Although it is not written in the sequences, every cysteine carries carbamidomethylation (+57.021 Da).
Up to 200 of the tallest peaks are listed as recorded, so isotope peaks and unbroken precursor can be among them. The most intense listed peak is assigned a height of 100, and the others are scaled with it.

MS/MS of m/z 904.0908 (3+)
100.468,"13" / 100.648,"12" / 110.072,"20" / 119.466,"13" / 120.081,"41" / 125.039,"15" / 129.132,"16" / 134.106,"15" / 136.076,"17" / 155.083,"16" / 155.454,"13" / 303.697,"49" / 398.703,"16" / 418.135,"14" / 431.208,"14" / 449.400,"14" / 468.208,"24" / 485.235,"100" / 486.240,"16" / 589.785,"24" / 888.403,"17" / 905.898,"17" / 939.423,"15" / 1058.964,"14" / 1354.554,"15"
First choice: unknown

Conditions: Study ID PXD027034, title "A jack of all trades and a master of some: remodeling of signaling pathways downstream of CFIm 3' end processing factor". Source organism: Homo sapiens. The spectra were recorded on Q Exactive HF.